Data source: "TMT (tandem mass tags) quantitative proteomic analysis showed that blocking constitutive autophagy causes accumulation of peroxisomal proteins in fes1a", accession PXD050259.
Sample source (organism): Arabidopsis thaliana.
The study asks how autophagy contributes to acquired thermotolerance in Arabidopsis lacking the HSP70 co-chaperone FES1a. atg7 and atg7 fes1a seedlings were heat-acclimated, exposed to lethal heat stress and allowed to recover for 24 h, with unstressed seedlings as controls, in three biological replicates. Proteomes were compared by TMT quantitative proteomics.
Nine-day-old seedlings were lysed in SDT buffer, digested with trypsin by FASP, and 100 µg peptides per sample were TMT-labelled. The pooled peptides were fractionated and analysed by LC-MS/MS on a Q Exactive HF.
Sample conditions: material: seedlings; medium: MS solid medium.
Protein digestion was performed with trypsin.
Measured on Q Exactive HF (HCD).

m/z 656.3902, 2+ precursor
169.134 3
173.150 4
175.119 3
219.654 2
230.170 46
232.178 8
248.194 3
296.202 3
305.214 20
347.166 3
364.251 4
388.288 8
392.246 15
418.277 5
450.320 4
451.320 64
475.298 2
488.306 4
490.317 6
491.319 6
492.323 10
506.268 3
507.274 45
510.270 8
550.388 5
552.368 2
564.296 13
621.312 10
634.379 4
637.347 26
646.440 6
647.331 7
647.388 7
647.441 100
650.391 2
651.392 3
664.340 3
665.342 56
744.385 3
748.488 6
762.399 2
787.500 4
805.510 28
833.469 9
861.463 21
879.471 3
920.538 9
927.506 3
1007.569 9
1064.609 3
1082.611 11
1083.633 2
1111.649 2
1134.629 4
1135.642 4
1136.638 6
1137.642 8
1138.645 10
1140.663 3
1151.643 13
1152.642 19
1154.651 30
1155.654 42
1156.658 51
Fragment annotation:
451.320 y1
550.388 y2
647.441 y3
748.488 y4
805.510 y5
920.538 y6
392.246 b1
507.274 b2
564.296 b3
665.342 b4
762.399 b5
861.463 b6
787.500 y5-H2O
647.331 b4-H2O
744.385 b5-H2O
364.251 a1
637.347 a4
833.469 a6
647.388 p-H2O^2
305.214 tag ion
Candidates, best first:
1) (+304.21)-SDGTPVK(+304.21) 0.99
Theoretical neutral mass: 1310.7691 Da
Bonds covered: 6 of 6
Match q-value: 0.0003
Residues the ladder does not order: none